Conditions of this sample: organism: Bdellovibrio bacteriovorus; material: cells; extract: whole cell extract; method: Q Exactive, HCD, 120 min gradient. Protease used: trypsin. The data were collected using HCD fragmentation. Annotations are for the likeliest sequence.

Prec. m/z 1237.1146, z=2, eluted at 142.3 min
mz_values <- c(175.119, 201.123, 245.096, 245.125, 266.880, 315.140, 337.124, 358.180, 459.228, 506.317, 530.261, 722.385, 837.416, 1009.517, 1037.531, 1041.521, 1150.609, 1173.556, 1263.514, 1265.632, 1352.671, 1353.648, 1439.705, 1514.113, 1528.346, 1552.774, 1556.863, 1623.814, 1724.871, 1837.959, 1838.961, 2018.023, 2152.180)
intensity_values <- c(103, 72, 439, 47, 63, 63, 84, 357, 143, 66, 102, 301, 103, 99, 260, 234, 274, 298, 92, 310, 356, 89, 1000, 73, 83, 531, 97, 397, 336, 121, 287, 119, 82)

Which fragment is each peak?
y1 (175.12); a2 (201.12); internal PM(+15.99) (245.10); internal PM(+15.99)L (358.18); internal PM(+15.99)LT (459.23); y4 (506.32); internal PM(+15.99)LTA (530.26); y6 (722.39); y7 (837.42); y9 (1037.53); y19++ (1041.52); y10 (1150.61); y11 (1265.63); y12 (1352.67); y13 (1439.71); y14 (1552.77); y15 (1623.81); y16 (1724.87); y17 (1837.96)

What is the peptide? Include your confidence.
DIYPM(+15.99)LTALSSDISLDSEIFAR (confident, 99%)

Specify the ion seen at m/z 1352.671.
At m/z 1352.671 the ion is y12, which denotes the last 12 residues (SDISLDSEIFAR), charge 1+.

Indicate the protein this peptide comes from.
Peptidyl-dipeptidase (dcp, Q6MII6, Bdellovibrio bacteriovorus), residues 94 to 115.

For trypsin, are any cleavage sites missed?
None were missed.